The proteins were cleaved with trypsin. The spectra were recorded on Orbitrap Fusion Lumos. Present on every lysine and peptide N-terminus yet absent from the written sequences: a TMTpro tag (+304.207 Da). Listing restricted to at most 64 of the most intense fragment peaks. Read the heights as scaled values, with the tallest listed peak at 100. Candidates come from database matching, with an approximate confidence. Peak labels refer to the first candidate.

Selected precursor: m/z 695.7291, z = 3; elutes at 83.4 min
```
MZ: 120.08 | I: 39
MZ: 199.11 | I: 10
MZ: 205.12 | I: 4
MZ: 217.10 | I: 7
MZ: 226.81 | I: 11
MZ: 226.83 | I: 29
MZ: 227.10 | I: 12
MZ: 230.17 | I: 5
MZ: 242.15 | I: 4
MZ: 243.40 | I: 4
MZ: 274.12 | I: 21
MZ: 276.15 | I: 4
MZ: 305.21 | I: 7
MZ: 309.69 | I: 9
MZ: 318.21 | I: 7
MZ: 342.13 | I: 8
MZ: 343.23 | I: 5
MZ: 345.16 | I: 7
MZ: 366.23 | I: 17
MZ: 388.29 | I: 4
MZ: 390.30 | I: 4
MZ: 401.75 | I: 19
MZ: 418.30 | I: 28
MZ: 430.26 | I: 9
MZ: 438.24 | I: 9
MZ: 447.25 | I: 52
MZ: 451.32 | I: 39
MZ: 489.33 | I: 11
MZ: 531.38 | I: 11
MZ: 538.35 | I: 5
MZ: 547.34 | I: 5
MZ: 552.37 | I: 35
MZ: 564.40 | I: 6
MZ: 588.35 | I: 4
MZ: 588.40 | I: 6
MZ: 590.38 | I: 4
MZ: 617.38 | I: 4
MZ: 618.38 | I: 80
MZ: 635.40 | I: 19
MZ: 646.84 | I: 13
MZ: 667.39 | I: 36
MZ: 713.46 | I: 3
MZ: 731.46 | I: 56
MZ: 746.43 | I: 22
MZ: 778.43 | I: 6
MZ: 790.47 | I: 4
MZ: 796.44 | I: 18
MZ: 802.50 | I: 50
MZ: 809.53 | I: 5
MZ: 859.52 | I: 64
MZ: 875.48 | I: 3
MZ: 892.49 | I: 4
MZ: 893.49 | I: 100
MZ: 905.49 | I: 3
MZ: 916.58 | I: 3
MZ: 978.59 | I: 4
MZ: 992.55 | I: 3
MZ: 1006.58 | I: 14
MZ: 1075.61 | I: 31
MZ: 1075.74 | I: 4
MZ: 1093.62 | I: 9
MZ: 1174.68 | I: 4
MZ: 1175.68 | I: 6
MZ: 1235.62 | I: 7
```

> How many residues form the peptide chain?
Residues: 14.

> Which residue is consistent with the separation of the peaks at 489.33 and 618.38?
Gap: 129.05 | Match: glutamate (E) | Residue mass: 129.04

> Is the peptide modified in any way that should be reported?
Yes. To be listed: deamidation on N12.

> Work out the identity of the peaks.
[(451.32, "y1"), (552.37, "y2"), (667.39, "y3"), (796.44, "y4"), (893.49, "y5"), (447.25, "y5 2+"), (992.55, "y6"), (418.30, "b1"), (489.33, "b2"), (618.38, "b3"), (731.46, "b4"), (802.50, "b5"), (859.52, "b6"), (1006.58, "b7"), (1093.62, "b8"), (778.43, "y4-H2O"), (875.48, "y5-H2O"), (438.24, "y5-H2O 2+"), (1075.61, "b8-H2O"), (1174.68, "b9-H2O"), (390.30, "a1"), (590.38, "a3"), (978.59, "a7"), (199.11, "int PE-CO"), (227.10, "int PE"), (242.15, "int LAG"), (342.13, "int PEN[+0.9840]"), (120.08, "immonium F"), (305.21, "tag ion")]

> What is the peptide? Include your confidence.
- IAELAGFSVPEN[+0.9840]TK (prob. 99%)

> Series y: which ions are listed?
y1, y2, y3, y4, y5 and y6.

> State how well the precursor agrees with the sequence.
Computed m/z 695.7290, giving +0.2 ppm error.

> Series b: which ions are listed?
b1, b2, b3, b4, b5, b6, b7 and b8.

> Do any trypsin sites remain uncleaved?
No missed cleavages.